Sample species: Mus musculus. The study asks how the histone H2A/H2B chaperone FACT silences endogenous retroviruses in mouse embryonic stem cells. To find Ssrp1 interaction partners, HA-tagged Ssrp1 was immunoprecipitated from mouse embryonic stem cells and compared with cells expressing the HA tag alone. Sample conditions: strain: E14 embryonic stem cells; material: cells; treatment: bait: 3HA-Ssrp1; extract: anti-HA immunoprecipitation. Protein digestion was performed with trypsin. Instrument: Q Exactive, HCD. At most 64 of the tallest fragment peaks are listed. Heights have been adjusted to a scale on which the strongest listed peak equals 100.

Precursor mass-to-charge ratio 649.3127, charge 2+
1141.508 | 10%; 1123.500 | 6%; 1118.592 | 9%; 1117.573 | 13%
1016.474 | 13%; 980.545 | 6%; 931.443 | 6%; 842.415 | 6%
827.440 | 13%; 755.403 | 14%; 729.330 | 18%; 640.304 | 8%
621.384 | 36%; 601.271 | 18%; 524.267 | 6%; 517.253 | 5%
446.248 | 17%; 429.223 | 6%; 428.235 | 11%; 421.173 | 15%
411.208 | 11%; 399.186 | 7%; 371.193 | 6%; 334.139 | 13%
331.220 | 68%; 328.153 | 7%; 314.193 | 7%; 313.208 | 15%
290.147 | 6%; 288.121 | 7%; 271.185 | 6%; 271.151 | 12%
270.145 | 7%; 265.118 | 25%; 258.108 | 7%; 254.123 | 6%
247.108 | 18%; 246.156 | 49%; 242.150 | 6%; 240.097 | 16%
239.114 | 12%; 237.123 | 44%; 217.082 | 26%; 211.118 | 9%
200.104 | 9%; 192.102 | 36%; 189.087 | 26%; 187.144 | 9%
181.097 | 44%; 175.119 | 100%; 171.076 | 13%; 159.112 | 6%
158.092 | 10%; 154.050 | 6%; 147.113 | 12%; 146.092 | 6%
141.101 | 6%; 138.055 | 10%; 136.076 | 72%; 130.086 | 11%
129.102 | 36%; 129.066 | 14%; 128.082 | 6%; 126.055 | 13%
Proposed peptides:
1. YTSSLQGDDRR (fairly confident)
Elemental formula: C52H84N18O21
Calculated mass: 1296.6058 Da
Precursor error: +3.9 ppm
Protein match: DNA topoisomerase (Top3a, Q3TBE3)
Location: 397-407
Species: Mus musculus
Residues whose order the peaks leave open: Y1-T2, S3-D8
Peak assignments: 175.12 y1 +R, 331.22 y2 +R, 446.25 y3 +D, 517.25 y9^2, 265.12 b2 +YT, 1123.50 b10, 158.09 y1-NH3, 313.21 y2-H2O, 314.19 y2-NH3, 428.24 y3-H2O, 429.22 y3-NH3, 601.27 y5-NH3, 729.33 y6-NH3, 842.42 y7-NH3, 1016.47 y9-NH3, 247.11 b2-H2O, 334.14 b3-H2O, 421.17 b4-H2O, 237.12 a2, 640.30 precursor-H2O^2, 171.08 int TS-H2O, 189.09 int TS, 242.15 int LQ, 136.08 imm. Y